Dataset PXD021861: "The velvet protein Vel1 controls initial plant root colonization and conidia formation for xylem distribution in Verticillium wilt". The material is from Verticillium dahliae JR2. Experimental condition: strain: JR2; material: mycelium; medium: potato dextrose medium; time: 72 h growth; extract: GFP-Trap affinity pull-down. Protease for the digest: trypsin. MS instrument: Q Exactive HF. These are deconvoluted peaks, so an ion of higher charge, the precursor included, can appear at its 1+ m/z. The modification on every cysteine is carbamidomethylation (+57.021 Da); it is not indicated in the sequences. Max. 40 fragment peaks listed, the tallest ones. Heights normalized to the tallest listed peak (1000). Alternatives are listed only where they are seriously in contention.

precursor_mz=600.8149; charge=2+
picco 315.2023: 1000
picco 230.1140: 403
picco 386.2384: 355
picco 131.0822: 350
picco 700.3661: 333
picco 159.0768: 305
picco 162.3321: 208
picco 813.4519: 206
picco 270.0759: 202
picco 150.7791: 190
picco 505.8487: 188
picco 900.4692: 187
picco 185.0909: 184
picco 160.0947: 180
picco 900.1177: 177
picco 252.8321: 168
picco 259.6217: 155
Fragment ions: 315.2023 [y3+]; 386.2384 [y4+]; 700.3661 [y7+]; 813.4519 [y8+]; 900.4692 [y9+]; 159.0768 [b2+]; 230.1140 [b3+]; 131.0822 [a2+]
ID: SAAASLDQAAPAK (firm)
Mods: none | Monoisotopic mass: 1199.6146 Da | Precursor error: +0.5 ppm | Measured neutral mass: 1199.615 Da | Stretches of unproven order: S1-A2, D7-A9, P11-K13